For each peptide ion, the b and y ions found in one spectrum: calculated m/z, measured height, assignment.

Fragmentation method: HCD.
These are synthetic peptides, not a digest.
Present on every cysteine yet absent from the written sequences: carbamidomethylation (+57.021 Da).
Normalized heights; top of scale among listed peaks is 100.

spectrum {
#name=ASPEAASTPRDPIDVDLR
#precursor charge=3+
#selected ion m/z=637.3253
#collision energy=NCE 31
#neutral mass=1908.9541
159.076;8 <b2+>
175.119;6 <y1+>
288.203;26 <y2+>
385.172;1 <b4+>
456.209;4 <b5+>
502.298;14 <y4+>
598.325;12 <y10++>
617.325;5 <y5+>
648.849;6 <y11++>
692.365;26 <y12++>
727.884;36 <y13++>
763.402;100 <y14++>
827.462;12 <y7+>
827.923;53 <y15++>
876.450;39 <y16++>
942.489;2 <y8+>
}

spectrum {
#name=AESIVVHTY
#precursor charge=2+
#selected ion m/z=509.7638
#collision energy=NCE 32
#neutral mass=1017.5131
182.081;6 <y1+>
201.087;100 <b2+>
283.129;11 <y2+>
288.119;31 <b3+>
309.666;3 <y5++>
366.208;2 <y6++>
401.203;3 <b4+>
420.188;84 <y3+>
519.256;36 <y4+>
618.325;67 <y5+>
731.409;16 <y6+>
818.441;59 <y7+>
947.483;3 <y8+>
}

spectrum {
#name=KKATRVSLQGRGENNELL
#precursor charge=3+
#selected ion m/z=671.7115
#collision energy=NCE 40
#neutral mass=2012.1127
129.102;95 <b2++>
132.102;39 <y1+>
245.186;25 <y2+>
257.197;9 <b2+>
293.195;2 <b5++>
328.234;2 <b3+>
429.282;2 <b4+>
506.817;2 <b9++>
585.383;5 <b5+>
613.378;11 <b11++>
641.889;2 <b12++>
706.410;13 <b13++>
763.432;41 <b14++>
820.453;100 <b15++>
843.450;3 <y15++>
878.969;25 <y16++>
884.974;100 <b16++>
941.516;4 <b17++>
943.016;18 <y17++>
1001.501;2 <y9+>
1012.626;3 <b9+>
}

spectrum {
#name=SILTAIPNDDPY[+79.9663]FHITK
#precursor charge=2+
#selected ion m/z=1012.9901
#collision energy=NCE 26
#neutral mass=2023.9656
201.123;3 <b2+>
314.207;5 <b3+>
415.255;3 <b4+>
486.292;26 <b5+>
498.303;2 <y4+>
599.376;15 <b6+>
713.806;26 <y11++>
770.348;10 <y12++>
912.932;3 <y15++>
985.454;19 <y7+>
1100.481;6 <y8+>
1426.604;100 <y11+>
1539.688;3 <y12+>
}

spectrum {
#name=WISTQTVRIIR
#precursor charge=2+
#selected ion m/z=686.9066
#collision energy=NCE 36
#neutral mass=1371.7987
175.119;100 <y1+>
288.203;12 <y2+>
300.171;27 <b2+>
379.256;3 <y6++>
387.203;8 <b3+>
401.287;15 <y3+>
443.285;9 <y7++>
493.809;8 <y8++>
537.325;31 <y9++>
557.388;3 <y4+>
593.867;30 <y10++>
757.504;4 <y6+>
816.425;3 <b7+>
885.563;4 <y7+>
972.526;15 <b8+>
986.611;8 <y8+>
1073.643;42 <y9+>
1085.610;9 <b9+>
1186.727;7 <y10+>
1198.694;20 <b10+>
}

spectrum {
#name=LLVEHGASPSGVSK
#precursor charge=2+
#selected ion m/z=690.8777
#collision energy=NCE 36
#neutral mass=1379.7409
147.113;32 <y1+>
227.175;85 <b2+>
234.145;74 <y2+>
326.244;13 <b3+>
333.213;10 <y3+>
390.235;14 <y4+>
463.738;61 <y10++>
477.267;3 <y5+>
528.259;13 <y11++>
574.320;54 <y6+>
577.794;15 <y12++>
592.345;15 <b5+>
634.336;8 <y13++>
649.367;7 <b6+>
661.352;30 <y7+>
720.404;13 <b7+>
732.389;17 <y8+>
789.410;100 <y9+>
807.436;21 <b8+>
926.469;47 <y10+>
1048.542;20 <b11+>
1055.512;23 <y11+>
1147.611;8 <b12+>
1154.580;16 <y12+>
}